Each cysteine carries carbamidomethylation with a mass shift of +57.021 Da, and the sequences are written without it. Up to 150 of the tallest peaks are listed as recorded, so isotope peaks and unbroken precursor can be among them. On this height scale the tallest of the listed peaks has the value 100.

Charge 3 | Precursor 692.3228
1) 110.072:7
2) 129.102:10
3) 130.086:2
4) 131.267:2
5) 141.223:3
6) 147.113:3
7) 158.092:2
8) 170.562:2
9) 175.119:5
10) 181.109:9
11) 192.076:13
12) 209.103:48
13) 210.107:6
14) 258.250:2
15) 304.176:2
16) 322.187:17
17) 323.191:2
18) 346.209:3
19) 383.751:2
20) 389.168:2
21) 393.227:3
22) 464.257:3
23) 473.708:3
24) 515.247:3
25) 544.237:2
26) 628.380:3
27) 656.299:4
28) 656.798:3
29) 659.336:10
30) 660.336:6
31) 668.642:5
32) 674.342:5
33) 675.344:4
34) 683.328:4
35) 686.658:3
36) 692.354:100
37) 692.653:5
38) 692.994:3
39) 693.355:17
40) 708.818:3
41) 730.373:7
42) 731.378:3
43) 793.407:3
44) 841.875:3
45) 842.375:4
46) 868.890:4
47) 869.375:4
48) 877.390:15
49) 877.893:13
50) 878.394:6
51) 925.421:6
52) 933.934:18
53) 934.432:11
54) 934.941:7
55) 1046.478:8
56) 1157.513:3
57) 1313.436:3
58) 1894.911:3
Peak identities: 147.113 y1 +K; 346.209 y4 +AGA; 659.336 y7 +PES; 730.373 y8 +A; 1046.478 y11 +SND; 656.299 y13^2 +HQ; 841.875 y17^2; 877.390 y18^2 +A; 933.934 y19^2 +I; 668.642 y20^3 +H; 209.103 b2 +AH; 322.187 b3 +I; 393.227 b4 +A; 464.257 b5 +A; 515.247 b10^2; 708.818 b14^2; 129.102 y1-H2O; 130.086 y1-NH3; 1157.513 y12-NH3; 925.421 y19-NH3^2; 304.176 b3-H2O; 181.109 a2; 110.072 imm H; 210.107 b2 iso1; 323.191 b3 iso1; 656.798 y13^2 iso1; 660.336 y7 iso1; 731.378 y8 iso1; 842.375 y17^2 iso1; 877.893 y18^2 iso1; 878.394 y18^2 iso2; 934.432 y19^2 iso1; 934.941 y19^2 iso2
Proposed sequence: AHIAANGEHQSNDAPESAGAK - 99%
PTMs: none | Molecular formula: C84H131N29O33 | Calculated monoisotopic mass: 2073.9464 Da | Error: +0.1 ppm | Bond coverage: 11 of 20 | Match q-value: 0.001 | Cleavage: one end was not made by the enzyme | Stretches of unproven order: N6-E8, H9-Q10, S11-D13, P15-S17, A18-A20

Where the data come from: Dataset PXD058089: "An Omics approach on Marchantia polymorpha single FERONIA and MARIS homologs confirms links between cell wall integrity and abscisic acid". Species of origin: Marchantia polymorpha. Recorded for this sample: run type: fraction series; material: thallus with rhizoids; pooled conditions: Tak-1, Tak-2, Mpfer-1, Mpmri-1; extract: strong cation exchange fractionation; fraction: SCX fraction 8. The peptides come from proteins digested with trypsin. The fragmentation method was HCD, and the measurements were made on Q Exactive Plus.